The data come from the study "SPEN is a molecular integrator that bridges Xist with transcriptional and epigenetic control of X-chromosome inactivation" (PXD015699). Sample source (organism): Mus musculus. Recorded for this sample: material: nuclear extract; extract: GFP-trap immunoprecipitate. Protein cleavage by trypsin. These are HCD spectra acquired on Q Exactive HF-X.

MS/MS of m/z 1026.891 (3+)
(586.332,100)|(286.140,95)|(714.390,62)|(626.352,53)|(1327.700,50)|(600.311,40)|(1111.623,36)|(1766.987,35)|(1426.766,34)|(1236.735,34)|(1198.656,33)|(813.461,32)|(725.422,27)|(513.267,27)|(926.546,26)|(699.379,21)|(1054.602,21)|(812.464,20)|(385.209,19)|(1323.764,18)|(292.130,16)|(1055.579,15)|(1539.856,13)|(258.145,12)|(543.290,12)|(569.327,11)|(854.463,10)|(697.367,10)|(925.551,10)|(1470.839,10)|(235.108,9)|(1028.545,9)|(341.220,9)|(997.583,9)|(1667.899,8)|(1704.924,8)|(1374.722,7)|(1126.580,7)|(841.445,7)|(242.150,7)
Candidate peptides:
- SFGIEDKDKQIISFFSPLTILVGPNGAGK: 0.90
Mods: none | Formula: C142H224N34O42 | Calculated mass: 3077.6437 Da | Bonds covered: 11 of 28 | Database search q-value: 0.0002 | Species: Mus musculus | Observed mass: 3077.651 Da | Residues whose order the peaks leave open: S1-F2, I4-I12, S13-F14, P17-T19, P24-K29
Fragment ions:
235.108,b2
258.145,y3-NH3
292.130,b3
543.290,y6
600.311,y7
699.379,y8
812.464,y9
925.551,y10
1236.735,y13
1323.764,y14
1374.722,b12
1470.839,y15
1704.924,y17